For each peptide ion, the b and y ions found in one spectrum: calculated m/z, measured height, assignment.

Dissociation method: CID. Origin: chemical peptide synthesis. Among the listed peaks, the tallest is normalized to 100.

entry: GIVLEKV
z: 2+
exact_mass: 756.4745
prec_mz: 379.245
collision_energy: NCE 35
msms:
  118.086: 6.0  # y1
  171.113: 31.0  # b2
  246.181: 4.0  # y2
  270.181: 40.0  # b3
  294.192: 37.0  # y5^2
  320.705: 17.0  # b6^2
  350.734: 9.0  # y6^2
  488.308: 58.0  # y4
  512.308: 23.0  # b5
  587.376: 100.0  # y5
  640.403: 30.0  # b6

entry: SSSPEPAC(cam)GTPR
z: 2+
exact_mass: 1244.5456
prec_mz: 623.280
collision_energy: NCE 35
msms:
  272.172: 5.0  # y2
  373.219: 1.0  # y3
  379.684: 10.0  # y7^2
  430.241: 5.0  # y4
  488.199: 9.0  # b5
  492.732: 100.0  # y9^2
  579.764: 1.0  # y11^2
  590.271: 5.0  # y5
  656.289: 1.0  # b7
  661.309: 1.0  # y6
  758.361: 50.0  # y7
  816.319: 3.0  # b8
  887.404: 3.0  # y8
  974.388: 4.0  # b10
  984.457: 12.0  # y9
  1071.441: 1.0  # b11

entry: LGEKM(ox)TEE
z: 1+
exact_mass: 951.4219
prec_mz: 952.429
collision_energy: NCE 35
msms:
  300.155: 3.0  # b3
  378.151: 2.0  # y3
  428.250: 9.0  # b4
  525.186: 9.0  # y4
  575.286: 17.0  # b5
  653.281: 12.0  # y5
  676.333: 17.0  # b6
  782.324: 8.0  # y6
  805.376: 100.0  # b7
  839.345: 8.0  # y7

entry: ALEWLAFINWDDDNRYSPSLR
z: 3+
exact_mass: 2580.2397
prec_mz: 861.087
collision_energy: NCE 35
msms:
  314.171: 2.8  # b3
  472.288: 5.6  # y4
  496.767: 6.9  # y8^2
  500.250: 9.7  # b4
  554.281: 4.2  # y9^2
  559.320: 2.8  # y5
  611.794: 9.7  # y10^2
  613.334: 23.6  # b5
  669.308: 6.9  # y11^2
  684.372: 23.6  # b6
  722.383: 2.8  # y6
  762.347: 20.8  # y12^2
  819.369: 68.1  # y13^2
  831.440: 22.2  # b7
  875.911: 38.9  # y14^2
  930.439: 1.4  # b15^2
  944.524: 26.4  # b8
  949.445: 68.1  # y15^2
  984.964: 100.0  # y16^2
  1011.971: 6.9  # b16^2
  1041.506: 79.2  # y17^2
  1055.487: 6.9  # b17^2
  1058.567: 4.2  # b9
  1134.545: 58.3  # y18^2
  1199.067: 30.6  # y19^2
  1244.646: 2.8  # b10

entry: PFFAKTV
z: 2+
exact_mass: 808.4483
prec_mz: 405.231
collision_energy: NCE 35
msms:
  118.086: 3.0  # y1
  219.134: 13.0  # y2
  245.128: 47.0  # b2
  283.171: 1.0  # y5^2
  346.692: 29.0  # b6^2
  347.229: 27.0  # y3
  356.705: 5.0  # y6^2
  392.197: 46.0  # b3
  418.266: 9.0  # y4
  463.234: 13.0  # b4
  565.334: 100.0  # y5
  591.329: 26.0  # b5
  692.377: 23.0  # b6
  712.403: 28.0  # y6

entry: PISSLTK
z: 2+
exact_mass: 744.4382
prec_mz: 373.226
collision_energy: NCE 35
msms:
  147.113: 4.0  # y1
  211.144: 15.0  # b2
  248.160: 2.0  # y2
  298.176: 2.0  # b3
  448.277: 3.0  # y4
  498.292: 1.0  # b5
  535.309: 100.0  # y5
  599.340: 2.0  # b6
  648.393: 18.0  # y6

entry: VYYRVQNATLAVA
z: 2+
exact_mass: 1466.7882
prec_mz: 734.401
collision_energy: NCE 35
msms:
  474.292: 1.0  # y5
  548.283: 1.0  # b9^2
  582.303: 2.0  # b4
  604.825: 11.0  # b10^2
  640.343: 96.0  # b11^2
  659.372: 1.0  # y7
  681.372: 27.0  # b5
  689.878: 100.0  # b12^2
  809.430: 3.0  # b6
  923.473: 2.0  # b7
  994.510: 3.0  # b8
  1095.558: 3.0  # b9
  1208.642: 5.0  # b10
  1279.679: 5.0  # b11

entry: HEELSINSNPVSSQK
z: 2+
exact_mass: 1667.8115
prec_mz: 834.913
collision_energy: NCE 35
msms:
  267.109: 20.0  # b2
  275.171: 2.0  # y2
  362.203: 8.0  # y3
  396.151: 15.0  # b3
  423.719: 2.0  # y8^2
  449.235: 25.0  # y4
  509.235: 32.0  # b4
  512.738: 2.0  # b9^2
  548.304: 2.0  # y5
  561.265: 1.0  # b10^2
  596.267: 17.0  # b5
  637.341: 3.0  # y12^2
  645.357: 64.0  # y6
  709.352: 25.0  # b6
  759.400: 25.0  # y7
  761.860: 1.0  # b14^2
  766.384: 6.0  # y14^2
  823.394: 16.0  # b7
  846.432: 27.0  # y8
  910.427: 12.0  # b8
  960.474: 90.0  # y9
  1024.469: 47.0  # b9
  1073.559: 40.0  # y10
  1121.522: 3.0  # b10
  1160.591: 100.0  # y11
  1220.591: 36.0  # b11
  1273.675: 45.0  # y12
  1307.623: 11.0  # b12
  1394.655: 3.0  # b13
  1402.717: 77.0  # y13
  1522.713: 7.0  # b14
  1531.760: 13.0  # y14

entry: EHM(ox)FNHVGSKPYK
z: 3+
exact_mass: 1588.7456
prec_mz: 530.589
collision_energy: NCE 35
msms:
  389.727: 15.4  # y7^2
  406.661: 7.7  # b6^2
  407.229: 15.4  # y3
  456.195: 30.8  # b7^2
  458.256: 7.7  # y8^2
  515.277: 15.4  # y9^2
  588.812: 30.8  # y10^2
  662.329: 84.6  # y11^2
  679.377: 100.0  # y6
  722.327: 61.5  # b12^2
  778.446: 15.4  # y7

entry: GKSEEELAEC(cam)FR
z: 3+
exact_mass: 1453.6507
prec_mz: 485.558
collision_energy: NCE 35
msms:
  175.119: 10.0  # y1
  186.124: 12.0  # b2
  201.603: 4.0  # b4^2
  241.613: 5.0  # y3^2
  306.134: 17.0  # y4^2
  322.187: 16.0  # y2
  330.645: 3.0  # b6^2
  341.652: 34.0  # y5^2
  387.187: 37.0  # b7^2
  398.195: 17.0  # y6^2
  402.198: 2.0  # b4
  422.706: 49.0  # b8^2
  462.716: 4.0  # y7^2
  482.218: 2.0  # y3
  527.237: 1.0  # y8^2
  531.241: 6.0  # b5
  567.243: 13.0  # b10^2
  611.261: 100.0  # y4
  635.274: 3.0  # y10^2
  640.777: 9.0  # b11^2
  660.284: 26.0  # b6
  682.298: 51.0  # y5
  773.368: 29.0  # b7
  795.382: 3.0  # y6
  844.405: 13.0  # b8
  973.447: 2.0  # b9

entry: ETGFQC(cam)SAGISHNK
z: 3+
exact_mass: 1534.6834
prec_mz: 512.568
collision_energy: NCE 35
msms:
  243.127: 2.0  # y4^2
  328.180: 2.0  # y6^2
  363.698: 1.0  # y7^2
  407.214: 7.0  # y8^2
  487.230: 49.0  # y9^2
  551.259: 100.0  # y10^2
  624.793: 5.0  # y11^2
  653.304: 13.0  # y12^2

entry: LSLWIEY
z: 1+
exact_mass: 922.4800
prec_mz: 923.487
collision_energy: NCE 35
msms:
  311.124: 2.0  # y2
  314.207: 9.0  # b3
  424.208: 4.0  # y3
  500.287: 59.0  # b4
  610.287: 19.0  # y4
  613.371: 92.0  # b5
  723.371: 12.0  # y5
  742.413: 100.0  # b6